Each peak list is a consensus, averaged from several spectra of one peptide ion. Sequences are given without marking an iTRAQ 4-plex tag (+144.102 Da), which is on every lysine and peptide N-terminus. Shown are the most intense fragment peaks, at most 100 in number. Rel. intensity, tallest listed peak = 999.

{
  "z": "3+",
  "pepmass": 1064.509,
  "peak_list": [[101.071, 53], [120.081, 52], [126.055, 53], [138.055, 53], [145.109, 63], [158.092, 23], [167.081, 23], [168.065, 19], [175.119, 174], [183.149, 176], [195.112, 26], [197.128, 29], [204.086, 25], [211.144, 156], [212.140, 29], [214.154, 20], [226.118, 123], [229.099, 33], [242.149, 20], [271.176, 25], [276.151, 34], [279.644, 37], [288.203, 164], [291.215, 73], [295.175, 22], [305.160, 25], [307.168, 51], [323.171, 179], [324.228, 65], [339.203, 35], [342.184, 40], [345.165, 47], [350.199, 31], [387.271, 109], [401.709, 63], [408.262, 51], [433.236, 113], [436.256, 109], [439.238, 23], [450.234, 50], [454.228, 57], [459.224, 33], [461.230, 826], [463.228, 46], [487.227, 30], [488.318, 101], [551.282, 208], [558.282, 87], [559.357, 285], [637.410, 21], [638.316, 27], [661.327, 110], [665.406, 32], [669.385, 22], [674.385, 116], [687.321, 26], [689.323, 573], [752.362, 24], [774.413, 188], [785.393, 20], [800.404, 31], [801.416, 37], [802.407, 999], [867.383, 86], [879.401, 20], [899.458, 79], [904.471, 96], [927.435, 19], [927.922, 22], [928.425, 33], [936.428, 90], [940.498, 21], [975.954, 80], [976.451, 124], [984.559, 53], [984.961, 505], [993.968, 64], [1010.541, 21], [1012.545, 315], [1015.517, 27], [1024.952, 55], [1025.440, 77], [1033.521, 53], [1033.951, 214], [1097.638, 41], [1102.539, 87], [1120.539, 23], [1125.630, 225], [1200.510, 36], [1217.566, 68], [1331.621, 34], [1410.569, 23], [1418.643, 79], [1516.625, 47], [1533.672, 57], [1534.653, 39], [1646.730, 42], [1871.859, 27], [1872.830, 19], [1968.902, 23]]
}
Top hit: MGQPMLPILPPQLDSNDS[Phospho]ETEDATVLR (confidence 98%)
Modifications: phosphorylation on S18
Formula: C130[13C]3H220N34[15N]O49PS2
Matched intensity: 82%
Cleavages seen: 18 of 26
Source protein: FK506-binding protein 15 (Fkbp15, Q6P9Q6)
Protein positions: 369-395
Organism: Mus musculus
Ion assignments:
ion	m/z
imm. Q	101.071
whole tag	145.109
y1-NH3	158.092
y1	175.119
int. LP-CO	183.149
int. PP	195.112
int. LP	211.144
int. QL-CO	214.154
int. QP	226.118
int. PM	229.099
int. QL	242.149
y2-NH3	271.176
b1	276.151
y2	288.203
int. PPQ	323.171
int. LPI	324.228
int. PQL	339.203
int. PML	342.184
y3	387.271
a3	433.236
int. LPPQ	436.256
int. PMLP	439.238
int. PQLD	454.228
b3	461.230
y4	488.318
int. PPQLD	551.282
b4	558.282
y5	559.357
int. PPQLDS	638.316
a5	661.327
int. PMLPIL	665.406
y6	674.385
b5	689.323
a6	774.413
b6	802.407
b7	899.458
y8	904.471
y17-H3PO4++	936.428
a8	984.559
y18-H3PO4++	984.961
b8	1012.545
y18-H2O++	1024.952
y18-NH3++	1025.440
y9	1033.521
y18++	1033.951
a9	1097.638
y10-H3PO4	1102.539
b9	1125.630
y10	1200.510
y11-H3PO4	1217.566
y12-H3PO4	1331.621
y13-H3PO4	1418.643
y13	1516.625
y14-H3PO4	1533.672
y14-H3PO4 13C	1534.653
y17-H3PO4	1871.859
y18-H3PO4	1968.902

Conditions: Organism of origin: Mus musculus. Dissociation method: HCD.